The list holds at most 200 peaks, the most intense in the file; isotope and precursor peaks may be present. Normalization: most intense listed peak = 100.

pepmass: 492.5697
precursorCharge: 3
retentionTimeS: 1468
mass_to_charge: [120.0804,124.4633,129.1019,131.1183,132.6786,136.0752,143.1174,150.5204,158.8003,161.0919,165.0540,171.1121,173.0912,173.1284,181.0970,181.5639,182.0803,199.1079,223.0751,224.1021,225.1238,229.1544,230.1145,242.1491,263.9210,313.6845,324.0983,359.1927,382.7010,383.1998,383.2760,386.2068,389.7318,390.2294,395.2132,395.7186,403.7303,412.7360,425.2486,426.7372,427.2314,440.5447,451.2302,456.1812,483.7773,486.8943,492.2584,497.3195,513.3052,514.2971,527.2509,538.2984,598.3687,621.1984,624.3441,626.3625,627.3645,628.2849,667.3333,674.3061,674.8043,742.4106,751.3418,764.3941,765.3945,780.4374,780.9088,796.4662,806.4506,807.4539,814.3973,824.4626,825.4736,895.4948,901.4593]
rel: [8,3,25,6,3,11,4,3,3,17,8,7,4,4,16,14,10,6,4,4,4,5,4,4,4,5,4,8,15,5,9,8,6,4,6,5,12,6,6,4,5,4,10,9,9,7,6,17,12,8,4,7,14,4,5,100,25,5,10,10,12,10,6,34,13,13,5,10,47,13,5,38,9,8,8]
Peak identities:
ion	m/z
y1	182.0803
y4	538.2984
y5	667.3333
y6	764.3941
y6 2+	382.7010
y7	901.4593
y7 2+	451.2302
y11 2+	674.3061
parent-NH3 3+	486.8943
Imm-Y	136.0752
y6 2+ M+1	383.1998
y11 2+ M+1	674.8043
y6 M+1	765.3945
Sequences that fit:
1. KMDAEHPELRSY 0.99
Modified residues: none
Formula: C63H98N18O21S
Share of listed intensity explained: 19%
Protein match: Secernin-1 (SCRN1, Q12765)
Location: 196-207
Species: Homo sapiens
Measured neutral mass: 1474.687 Da
Peptide ends: one end was not made by the enzyme

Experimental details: The analysed material came from Homo sapiens. The sample was digested using chymotrypsin. These are HCD spectra acquired on Orbitrap Eclipse.